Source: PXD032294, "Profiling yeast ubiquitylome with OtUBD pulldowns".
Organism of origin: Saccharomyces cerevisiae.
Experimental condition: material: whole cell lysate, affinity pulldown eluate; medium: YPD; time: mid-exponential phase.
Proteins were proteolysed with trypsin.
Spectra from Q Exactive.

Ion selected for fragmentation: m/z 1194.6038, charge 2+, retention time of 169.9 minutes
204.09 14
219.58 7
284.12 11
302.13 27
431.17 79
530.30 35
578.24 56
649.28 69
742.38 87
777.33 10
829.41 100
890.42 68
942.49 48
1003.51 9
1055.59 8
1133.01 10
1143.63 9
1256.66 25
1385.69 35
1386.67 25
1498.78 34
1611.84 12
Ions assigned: y7 = 829.41, y6 = 742.38, b4 = 431.17, b6 = 649.28, b8 = 890.42, b5 = 578.24, y8 = 942.49, y12 = 1385.69, y4 = 530.30, y13 = 1498.78, b3 = 302.13, y11 = 1256.66, y14 = 1611.84, b3-H2O = 284.12, b7 = 777.33, b9 = 1003.51, y9 = 1055.59
Best match: (ac)-STAEFAQLLENSILSPDQNIR
Probability: 99%
Modified residues: acetylation on the N-terminus; Explained intensity: 92%; Bonds covered: 13 of 20; Species: Saccharomyces cerevisiae; Neutral mass: 2387.193 Da; Order taken from the database: S1-A3, N11-S12, P16-D17, Q18-R21